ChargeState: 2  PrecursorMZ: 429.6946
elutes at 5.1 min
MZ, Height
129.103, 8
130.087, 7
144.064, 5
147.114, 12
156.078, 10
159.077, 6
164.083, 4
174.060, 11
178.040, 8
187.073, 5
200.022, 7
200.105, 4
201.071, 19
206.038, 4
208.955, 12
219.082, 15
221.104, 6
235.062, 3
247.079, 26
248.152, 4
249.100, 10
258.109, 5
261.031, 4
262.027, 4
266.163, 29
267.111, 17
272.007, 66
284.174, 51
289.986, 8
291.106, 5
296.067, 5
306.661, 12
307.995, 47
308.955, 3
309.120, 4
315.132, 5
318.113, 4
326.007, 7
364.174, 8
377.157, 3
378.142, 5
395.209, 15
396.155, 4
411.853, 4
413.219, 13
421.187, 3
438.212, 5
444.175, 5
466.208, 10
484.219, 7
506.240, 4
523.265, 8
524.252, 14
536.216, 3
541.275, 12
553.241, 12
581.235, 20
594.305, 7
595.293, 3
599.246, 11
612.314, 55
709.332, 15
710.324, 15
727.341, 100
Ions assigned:
147.114: y1
284.174: y2
413.219: y3
541.275: y4
612.314: y5
306.661: y5++
727.341: y6
364.174: y6++
247.079: b2
318.113: b3
129.103: y1-H2O
130.087: y1-NH3
266.163: y2-H2O
395.209: y3-H2O
523.265: y4-H2O
524.252: y4-NH3
594.305: y5-H2O
595.293: y5-NH3
709.332: y6-H2O
219.082: a2
159.077: int DA-CO
187.073: int DA
200.105: int AQ
249.100: int EH-H2O
258.109: int QE
267.111: int EH
315.132: int DAQ
444.175: int DAQE
466.208: int AQEH
Suggested sequence: MDAQEHK
Posterior probability: 99%
Mods: none
Theoretical neutral mass: 857.3702 Da
Precursor error: +5.2 ppm
Protein: Beta-crystallin B1 (CRYBB1, P53674)
Organism: Homo sapiens
Measured neutral mass: 857.375 Da
Order not fixed by the main ion series: none

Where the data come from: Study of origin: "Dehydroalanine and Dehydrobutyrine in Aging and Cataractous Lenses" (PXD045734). Sample source (organism): Homo sapiens. Sample conditions: material: lens fiber cells; extract: urea-insoluble fraction. The proteins were cleaved with trypsin. MS instrument: Q Exactive | fragmentation: HCD.